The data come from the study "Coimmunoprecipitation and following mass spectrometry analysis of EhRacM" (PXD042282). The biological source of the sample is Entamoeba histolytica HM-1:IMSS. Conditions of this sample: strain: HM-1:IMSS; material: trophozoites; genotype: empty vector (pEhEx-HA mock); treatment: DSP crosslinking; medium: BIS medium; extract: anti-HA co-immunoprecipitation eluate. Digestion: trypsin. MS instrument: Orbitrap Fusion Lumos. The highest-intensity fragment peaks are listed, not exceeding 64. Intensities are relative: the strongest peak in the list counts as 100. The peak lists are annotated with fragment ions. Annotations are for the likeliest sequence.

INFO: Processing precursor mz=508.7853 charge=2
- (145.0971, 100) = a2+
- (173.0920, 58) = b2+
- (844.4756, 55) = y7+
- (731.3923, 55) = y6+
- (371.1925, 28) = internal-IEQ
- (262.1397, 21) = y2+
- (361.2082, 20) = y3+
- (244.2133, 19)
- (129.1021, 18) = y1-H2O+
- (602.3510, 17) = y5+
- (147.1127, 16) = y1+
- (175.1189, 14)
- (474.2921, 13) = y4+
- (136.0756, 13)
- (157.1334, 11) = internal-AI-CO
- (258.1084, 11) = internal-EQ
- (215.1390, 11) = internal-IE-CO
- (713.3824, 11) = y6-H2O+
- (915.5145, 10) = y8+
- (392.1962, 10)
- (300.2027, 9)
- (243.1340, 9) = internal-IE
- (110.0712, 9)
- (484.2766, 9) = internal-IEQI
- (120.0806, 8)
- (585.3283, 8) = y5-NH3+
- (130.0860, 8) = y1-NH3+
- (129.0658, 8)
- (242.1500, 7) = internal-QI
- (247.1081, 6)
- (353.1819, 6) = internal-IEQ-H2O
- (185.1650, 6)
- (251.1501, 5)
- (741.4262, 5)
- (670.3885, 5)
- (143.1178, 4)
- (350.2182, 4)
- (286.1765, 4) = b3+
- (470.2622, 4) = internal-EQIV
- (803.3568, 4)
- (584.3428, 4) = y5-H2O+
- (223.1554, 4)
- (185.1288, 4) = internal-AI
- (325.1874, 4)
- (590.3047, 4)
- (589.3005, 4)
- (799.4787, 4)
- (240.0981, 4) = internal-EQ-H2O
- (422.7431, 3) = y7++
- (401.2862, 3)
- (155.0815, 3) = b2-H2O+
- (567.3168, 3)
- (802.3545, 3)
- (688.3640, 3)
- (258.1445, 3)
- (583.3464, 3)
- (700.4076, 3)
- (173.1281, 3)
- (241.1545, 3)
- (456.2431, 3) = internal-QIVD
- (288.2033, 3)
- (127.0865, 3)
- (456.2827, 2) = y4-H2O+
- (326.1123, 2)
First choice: TAIEQIVDK
Probability: 0.99
Could also be: none in contention
Mass error: +1.1 ppm
Intensity explained: 75%
Bonds covered: 8 of 8
Protein: Uncharacterized protein (EHI_160980, C4M2R6)
Position in protein: 227-235
Organism: Entamoeba histolytica